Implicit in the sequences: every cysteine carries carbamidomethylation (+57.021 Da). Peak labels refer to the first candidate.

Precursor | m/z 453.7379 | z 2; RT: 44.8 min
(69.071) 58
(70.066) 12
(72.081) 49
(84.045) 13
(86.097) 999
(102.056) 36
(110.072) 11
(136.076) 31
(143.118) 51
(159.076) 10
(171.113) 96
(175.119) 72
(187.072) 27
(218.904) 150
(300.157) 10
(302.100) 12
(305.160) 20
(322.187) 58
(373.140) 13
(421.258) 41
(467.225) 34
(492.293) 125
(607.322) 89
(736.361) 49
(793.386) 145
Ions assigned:
86.097 imm(L/I)
793.386 y7
492.293 y4
171.113 b2
607.322 y5
175.119 y1
322.187 y2
143.118 a2
736.361 y6
72.081 imm(V)
421.258 y3
102.056 imm(E)
187.072 int. GE
305.160 y2-NH3
84.045 imm(E-H2O)
302.100 int. GED
300.157 b3
159.076 int. GE-CO
Ranking:
1) IGEDAVFR (prob. 0.99)
Mods: none
Chemical formula: C40H63N11O13
Matched intensity: 86%
Bonds covered: 7 of 7
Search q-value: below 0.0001
Order not shown by the fragments: none

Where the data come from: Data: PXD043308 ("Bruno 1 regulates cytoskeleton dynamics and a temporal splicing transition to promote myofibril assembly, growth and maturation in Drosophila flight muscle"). Organism of origin: Drosophila melanogaster. Sample conditions: material: flight muscle. Proteins were subjected to digestion with trypsin. The instrument was Q Exactive HF, and the fragmentation method was HCD.